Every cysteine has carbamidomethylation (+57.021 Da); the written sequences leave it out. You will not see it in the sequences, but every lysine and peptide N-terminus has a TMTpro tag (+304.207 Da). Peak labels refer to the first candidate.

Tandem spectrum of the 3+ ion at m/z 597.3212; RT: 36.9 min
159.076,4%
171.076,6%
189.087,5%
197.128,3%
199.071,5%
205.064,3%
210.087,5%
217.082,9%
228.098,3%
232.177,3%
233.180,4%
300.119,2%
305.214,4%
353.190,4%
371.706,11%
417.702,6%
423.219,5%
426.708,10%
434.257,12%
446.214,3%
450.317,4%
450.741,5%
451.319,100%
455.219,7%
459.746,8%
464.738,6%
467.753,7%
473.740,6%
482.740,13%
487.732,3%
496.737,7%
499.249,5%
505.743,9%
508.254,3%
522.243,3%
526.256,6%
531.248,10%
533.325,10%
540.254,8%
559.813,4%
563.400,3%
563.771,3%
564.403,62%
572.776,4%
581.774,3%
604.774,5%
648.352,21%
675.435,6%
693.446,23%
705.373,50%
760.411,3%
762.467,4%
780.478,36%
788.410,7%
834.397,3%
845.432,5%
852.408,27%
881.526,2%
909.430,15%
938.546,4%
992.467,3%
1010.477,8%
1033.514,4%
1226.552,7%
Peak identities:
451.319: y1
564.403: y2
705.373: b4
780.478: y4
852.408: b5
693.446: y3
648.352: b3
909.430: b6
434.257: b1
533.325: b2
217.082: int. SE
1010.477: b7
788.410: b5-CH4SO
1226.552: b9
171.076: int. TS-H2O
675.435: y3-H2O
199.071: int. SE-H2O
845.432: b6-CH4SO
189.087: int. TS
305.214: tag ion
1033.514: b8-CH4SO
938.546: y6
762.467: y4-H2O
159.076: int. GT
834.397: b5-H2O
205.064: int. GM(ox)
992.467: b7-H2O
881.526: y5
Top candidate: EVDGM(ox)GTSEIK
Certainty: very strong, 99%
Modifications: oxidation on M5; Chemical formula: C63[13C]14H130N14[15N]4O27S; Monoisotopic mass: 1788.9425 Da; Error: -0.4 ppm; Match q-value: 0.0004; Protein match: Ryanodine receptor 2 (Ryr2, E9Q401); Location: 345-355; Species: Mus musculus

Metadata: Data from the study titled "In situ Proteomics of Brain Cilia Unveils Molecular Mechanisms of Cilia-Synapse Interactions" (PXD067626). Source species: Mus musculus. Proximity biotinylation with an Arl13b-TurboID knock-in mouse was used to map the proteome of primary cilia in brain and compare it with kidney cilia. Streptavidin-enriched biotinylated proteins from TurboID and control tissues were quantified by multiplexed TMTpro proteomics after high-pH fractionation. The sample: extract: streptavidin-enriched biotinylated proteins; fraction: fraction 2. Proteins were subjected to digestion with trypsin. Fragmentation by HCD.